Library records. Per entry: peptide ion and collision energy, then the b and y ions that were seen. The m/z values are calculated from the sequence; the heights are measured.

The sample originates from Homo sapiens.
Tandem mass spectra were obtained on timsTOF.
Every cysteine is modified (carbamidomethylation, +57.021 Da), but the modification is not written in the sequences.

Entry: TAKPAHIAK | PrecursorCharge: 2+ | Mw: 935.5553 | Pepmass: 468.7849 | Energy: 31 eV
{301.187, 35} = b3
{331.234, 45} = y3
{468.293, 48} = y4
{539.330, 53} = y5
{606.336, 20} = b6
{636.383, 100} = y6
{719.420, 5} = b7
{764.478, 5} = y7
{835.515, 39} = y8

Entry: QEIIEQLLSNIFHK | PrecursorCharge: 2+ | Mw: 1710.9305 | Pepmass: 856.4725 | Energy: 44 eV
{258.108, 52} = b2
{371.193, 11} = b3
{431.240, 52} = y3
{484.277, 71} = b4
{544.324, 100} = y4
{613.319, 8} = b5
{658.367, 58} = y5
{741.378, 31} = b6
{745.399, 59} = y6
{854.462, 78} = b7
{858.483, 53} = y7
{971.567, 34} = y8
{1228.668, 49} = y10
{1341.753, 48} = y11

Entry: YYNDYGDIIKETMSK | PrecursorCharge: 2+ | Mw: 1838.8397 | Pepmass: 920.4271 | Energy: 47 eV
{466.233, 96} = y4
{556.204, 54} = b4
{595.276, 100} = y5
{719.267, 96} = b5
{723.371, 58} = y6
{836.455, 41} = y7
{949.539, 8} = y8
{1121.587, 46} = y10
{1284.650, 39} = y11
{1399.677, 64} = y12